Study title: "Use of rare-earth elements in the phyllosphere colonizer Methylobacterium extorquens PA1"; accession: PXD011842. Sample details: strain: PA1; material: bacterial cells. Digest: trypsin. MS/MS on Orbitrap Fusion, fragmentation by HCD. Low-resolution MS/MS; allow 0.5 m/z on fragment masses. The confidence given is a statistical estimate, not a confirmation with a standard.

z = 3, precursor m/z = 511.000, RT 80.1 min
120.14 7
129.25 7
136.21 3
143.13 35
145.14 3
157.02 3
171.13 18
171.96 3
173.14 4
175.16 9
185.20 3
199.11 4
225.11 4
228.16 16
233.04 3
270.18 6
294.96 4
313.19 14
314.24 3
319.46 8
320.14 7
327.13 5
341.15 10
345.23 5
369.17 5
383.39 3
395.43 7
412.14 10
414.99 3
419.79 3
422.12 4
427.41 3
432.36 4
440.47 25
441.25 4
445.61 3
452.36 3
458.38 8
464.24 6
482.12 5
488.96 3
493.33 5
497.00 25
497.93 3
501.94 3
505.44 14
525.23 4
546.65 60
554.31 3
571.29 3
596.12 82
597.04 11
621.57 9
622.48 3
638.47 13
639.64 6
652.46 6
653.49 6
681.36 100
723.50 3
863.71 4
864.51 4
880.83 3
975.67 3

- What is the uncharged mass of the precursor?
  By the relation M = (m/z − 1.00728) × 3, M is 1529.978 Da.

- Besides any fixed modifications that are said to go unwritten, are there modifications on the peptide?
  No, there is none to report.

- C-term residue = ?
  Arginine, symbol R.

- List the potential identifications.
  GLGLVVLGAIPPLRR - confident

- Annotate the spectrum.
  175.16 -> y1, 638.47 -> y5, 412.14 -> y7^2+, 440.47 -> y8^2+, 497.00 -> y9^2+, 546.65 -> y10^2+, 596.12 -> y11^2+, 681.36 -> y13^2+, 171.13 -> b2, 228.16 -> b3, 341.15 -> b4, 313.19 -> y2-H2O, 975.67 -> y9-NH3, 143.13 -> a2, 505.44 -> prec-H2O^3+, 639.64 -> y5 M+1

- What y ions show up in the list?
  y1, y5, y7, y8, y9, y10, y11 and y13.

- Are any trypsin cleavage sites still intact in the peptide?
  Yes: after R14 (1 in all).